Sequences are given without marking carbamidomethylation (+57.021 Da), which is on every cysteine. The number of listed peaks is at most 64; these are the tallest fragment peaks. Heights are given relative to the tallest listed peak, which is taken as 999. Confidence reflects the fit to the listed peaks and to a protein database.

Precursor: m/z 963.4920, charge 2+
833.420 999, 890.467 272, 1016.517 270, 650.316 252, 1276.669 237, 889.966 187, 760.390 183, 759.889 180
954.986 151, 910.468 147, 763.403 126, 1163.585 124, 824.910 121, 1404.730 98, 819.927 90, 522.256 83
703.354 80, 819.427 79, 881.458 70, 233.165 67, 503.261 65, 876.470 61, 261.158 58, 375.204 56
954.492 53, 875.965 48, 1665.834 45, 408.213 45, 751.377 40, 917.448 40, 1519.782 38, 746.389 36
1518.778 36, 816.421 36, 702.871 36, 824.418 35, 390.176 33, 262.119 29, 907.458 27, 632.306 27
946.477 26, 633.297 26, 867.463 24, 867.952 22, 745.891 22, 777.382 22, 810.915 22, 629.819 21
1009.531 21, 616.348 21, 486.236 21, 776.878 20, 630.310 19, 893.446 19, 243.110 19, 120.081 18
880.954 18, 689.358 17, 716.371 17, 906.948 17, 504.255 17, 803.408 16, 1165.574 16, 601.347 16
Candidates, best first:
- LFPSRDSNVFIQNFLE (high, 99%)
Modified residues: none
Precursor mass error: +0.6 ppm
Observed mass: 1924.969 Da
Residues whose order the peaks leave open: P3-R5
Peaks accounted for: 408.213 y3; 522.256 y4; 650.316 y5; 763.403 y6; 910.468 y7; 1009.531 y8; 906.948 y15++; 261.158 b2; 601.347 b5; 716.371 b6; 803.408 b7; 917.448 b8; 1016.517 b9; 1163.585 b10; 1276.669 b11; 1404.730 b12; 702.871 b12++; 1518.778 b13; 759.889 b13++; 1665.834 b14; 833.420 b14++; 889.966 b15++; 632.306 y5-H2O; 893.446 y7-NH3; 751.377 b13-NH3++; 824.418 b14-H2O++; 824.910 b14-NH3++; 880.954 b15-H2O++; 881.458 b15-NH3++; 233.165 a2; 954.492 precursor-H2O++; 954.986 precursor-NH3++; 243.110 int. QN; 262.119 int. NF; 375.204 int. NFL; 390.176 int. QNF; 503.261 int. FIQN; 120.081 immonium F; 760.390 b13++ 13C; 890.467 b15++ 13C; 907.458 y15++ 13C; 1519.782 b13 13C

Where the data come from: The fragmentation method was HCD. Origin: chemical peptide synthesis.